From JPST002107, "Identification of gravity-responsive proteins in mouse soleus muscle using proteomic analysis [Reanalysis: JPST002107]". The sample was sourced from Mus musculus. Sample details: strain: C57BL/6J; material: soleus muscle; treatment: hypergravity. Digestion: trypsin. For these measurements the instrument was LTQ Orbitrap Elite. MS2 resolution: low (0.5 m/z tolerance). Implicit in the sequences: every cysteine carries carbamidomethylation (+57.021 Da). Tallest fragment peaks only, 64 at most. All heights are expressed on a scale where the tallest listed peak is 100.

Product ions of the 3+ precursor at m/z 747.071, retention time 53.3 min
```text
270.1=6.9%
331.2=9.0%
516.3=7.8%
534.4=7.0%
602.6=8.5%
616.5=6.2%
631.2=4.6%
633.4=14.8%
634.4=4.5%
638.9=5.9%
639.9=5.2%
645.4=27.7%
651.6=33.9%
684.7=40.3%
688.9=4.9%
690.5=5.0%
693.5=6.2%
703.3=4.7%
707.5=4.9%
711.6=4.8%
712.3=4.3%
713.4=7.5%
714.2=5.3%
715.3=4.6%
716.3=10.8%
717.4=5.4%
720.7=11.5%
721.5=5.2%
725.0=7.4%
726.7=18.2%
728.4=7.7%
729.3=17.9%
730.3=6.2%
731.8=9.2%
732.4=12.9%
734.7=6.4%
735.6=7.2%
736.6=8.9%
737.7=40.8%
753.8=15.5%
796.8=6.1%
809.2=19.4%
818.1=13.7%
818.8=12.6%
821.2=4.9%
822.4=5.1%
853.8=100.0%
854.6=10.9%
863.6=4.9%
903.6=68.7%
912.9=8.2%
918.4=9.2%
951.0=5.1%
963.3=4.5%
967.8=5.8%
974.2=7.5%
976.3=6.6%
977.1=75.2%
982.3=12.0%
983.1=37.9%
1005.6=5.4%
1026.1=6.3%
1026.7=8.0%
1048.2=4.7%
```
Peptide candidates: no confident match